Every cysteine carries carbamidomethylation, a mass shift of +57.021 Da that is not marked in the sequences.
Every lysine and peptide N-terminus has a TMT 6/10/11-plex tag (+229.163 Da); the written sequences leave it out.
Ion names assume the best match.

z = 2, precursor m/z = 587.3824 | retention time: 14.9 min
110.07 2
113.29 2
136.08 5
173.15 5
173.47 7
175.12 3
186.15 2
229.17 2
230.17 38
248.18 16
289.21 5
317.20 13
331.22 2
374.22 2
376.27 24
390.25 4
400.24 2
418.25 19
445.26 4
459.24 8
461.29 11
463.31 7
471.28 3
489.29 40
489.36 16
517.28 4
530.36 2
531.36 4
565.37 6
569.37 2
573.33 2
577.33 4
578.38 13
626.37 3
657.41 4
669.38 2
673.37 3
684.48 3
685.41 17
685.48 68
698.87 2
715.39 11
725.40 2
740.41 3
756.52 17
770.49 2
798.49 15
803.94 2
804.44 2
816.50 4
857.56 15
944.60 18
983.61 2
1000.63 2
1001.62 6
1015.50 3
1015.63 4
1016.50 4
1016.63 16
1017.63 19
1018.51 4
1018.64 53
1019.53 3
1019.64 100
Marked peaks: y1 +K at 376.27; y2 +L at 489.36; y4 +PV at 685.48; y5 +A at 756.52; y6 +T at 857.56; b1 +S at 317.20; b2 +T at 418.25; b3 +A at 489.29; b5 +PV at 685.41; b6 +L at 798.49; b2-H2O at 400.24; b3-H2O at 471.28; a1 at 289.21; a2 at 390.25; a3 at 461.29; a5 at 657.41; a6 at 770.49; parent-H2O^2 at 578.38; intact tag at 230.17
First choice: STAPVLK (very high, 98%)
Calculated mass: 1172.7535 Da | Error: -2.7 ppm | Backbone bonds with an ion: 5 of 6 | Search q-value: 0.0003 | Source protein: nitric oxide dioxygenase (CTHT_0019520, G0S336) | Order taken from the database: P4-V5

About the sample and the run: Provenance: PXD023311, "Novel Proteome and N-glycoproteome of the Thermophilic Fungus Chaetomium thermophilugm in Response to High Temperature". The biological source of the sample is Thermochaetoides thermophila. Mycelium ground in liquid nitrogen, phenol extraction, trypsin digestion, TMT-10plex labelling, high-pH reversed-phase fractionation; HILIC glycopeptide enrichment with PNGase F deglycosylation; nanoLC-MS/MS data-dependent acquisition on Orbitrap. The sample: strain: CGMCC 3.17990; material: mycelium; medium: CCM medium; time: 3 days growth; temperature: 30, 50 and 55 °C mixed in one TMT set; fraction: 17. The enzyme used for digestion was trypsin. Acquisition details: instrument Q Exactive Plus, fragmentation HCD.